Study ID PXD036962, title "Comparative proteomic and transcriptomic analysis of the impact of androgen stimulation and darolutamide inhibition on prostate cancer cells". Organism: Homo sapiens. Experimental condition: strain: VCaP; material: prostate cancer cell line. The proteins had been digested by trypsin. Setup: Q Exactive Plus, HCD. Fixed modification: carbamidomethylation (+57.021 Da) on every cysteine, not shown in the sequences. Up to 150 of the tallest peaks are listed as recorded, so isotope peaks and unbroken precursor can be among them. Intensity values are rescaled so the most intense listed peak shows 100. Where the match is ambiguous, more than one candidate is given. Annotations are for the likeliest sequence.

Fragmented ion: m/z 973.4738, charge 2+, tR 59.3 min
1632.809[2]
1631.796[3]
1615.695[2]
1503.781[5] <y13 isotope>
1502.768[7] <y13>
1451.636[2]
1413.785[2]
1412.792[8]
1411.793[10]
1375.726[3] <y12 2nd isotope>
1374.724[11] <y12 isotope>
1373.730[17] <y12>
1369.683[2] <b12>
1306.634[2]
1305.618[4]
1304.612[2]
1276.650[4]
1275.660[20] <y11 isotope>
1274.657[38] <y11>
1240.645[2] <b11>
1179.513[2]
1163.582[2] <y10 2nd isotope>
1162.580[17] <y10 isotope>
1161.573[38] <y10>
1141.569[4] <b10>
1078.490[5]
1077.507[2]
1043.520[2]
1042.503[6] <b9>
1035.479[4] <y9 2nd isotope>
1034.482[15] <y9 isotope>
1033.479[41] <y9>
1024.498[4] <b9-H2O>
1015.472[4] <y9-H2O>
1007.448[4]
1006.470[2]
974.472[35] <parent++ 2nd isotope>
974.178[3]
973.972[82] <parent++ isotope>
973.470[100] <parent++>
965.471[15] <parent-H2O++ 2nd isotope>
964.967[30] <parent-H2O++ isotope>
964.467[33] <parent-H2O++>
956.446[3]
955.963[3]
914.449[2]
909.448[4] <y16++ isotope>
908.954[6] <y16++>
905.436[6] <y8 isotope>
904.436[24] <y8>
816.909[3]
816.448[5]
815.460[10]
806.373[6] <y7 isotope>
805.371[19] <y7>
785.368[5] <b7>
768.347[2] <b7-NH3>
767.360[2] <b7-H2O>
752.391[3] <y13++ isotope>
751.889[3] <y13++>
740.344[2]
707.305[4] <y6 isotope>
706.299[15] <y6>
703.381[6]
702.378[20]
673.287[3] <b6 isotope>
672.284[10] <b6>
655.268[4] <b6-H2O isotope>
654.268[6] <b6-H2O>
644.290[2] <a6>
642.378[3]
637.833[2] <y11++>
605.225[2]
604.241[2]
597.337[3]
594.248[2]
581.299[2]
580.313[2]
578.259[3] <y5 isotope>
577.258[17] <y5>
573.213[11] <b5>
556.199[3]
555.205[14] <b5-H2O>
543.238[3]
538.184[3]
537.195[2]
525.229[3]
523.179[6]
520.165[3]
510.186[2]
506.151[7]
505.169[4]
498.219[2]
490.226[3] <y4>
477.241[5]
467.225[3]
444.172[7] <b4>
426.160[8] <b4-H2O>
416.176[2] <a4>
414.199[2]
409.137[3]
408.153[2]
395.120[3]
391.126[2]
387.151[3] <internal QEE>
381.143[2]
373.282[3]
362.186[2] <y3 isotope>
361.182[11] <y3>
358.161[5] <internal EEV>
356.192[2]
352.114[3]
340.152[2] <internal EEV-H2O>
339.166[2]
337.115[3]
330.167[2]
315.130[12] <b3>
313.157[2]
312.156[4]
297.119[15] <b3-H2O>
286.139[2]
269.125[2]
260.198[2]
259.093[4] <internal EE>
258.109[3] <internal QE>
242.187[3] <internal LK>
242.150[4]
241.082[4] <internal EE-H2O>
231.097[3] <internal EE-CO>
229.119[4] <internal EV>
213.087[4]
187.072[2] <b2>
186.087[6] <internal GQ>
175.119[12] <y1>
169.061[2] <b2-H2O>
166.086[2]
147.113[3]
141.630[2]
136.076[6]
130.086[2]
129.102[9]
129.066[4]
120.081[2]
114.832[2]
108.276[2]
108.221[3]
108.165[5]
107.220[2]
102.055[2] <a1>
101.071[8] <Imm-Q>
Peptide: EGQEEVLKEVVESEGER (prob. 99%)
Matched intensity: 76%
Backbone bonds with an ion: 15 of 16
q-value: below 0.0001
Measured neutral mass: 1944.933 Da
Stretches of unproven order: G15-E16